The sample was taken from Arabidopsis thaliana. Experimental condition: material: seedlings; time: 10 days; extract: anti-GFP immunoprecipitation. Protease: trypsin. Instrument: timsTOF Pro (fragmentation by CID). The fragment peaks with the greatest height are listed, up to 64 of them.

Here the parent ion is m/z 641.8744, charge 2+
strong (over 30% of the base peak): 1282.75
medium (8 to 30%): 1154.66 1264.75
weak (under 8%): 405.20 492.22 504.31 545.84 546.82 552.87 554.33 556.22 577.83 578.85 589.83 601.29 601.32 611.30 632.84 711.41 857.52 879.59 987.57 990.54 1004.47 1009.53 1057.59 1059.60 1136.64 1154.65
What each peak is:
m/z 405.20: y3
m/z 504.31: b9^2
m/z 554.33: b5
m/z 577.83: y10^2
m/z 601.32: y5
m/z 711.41: y6-H2O
m/z 857.52: y7
m/z 1057.59: y9
m/z 1136.64: b10
m/z 1154.65: y10
m/z 1282.75: p
Proposed peptides:
#1 KPAEKKPVEEK [fairly confident]
Mods: none
Elemental formula: C57H99N15O18
Calculated monoisotopic mass: 1281.7293 Da
Precursor error: +3.9 ppm
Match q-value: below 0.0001
Order not fixed by the main ion series: A3-E4, P7-V8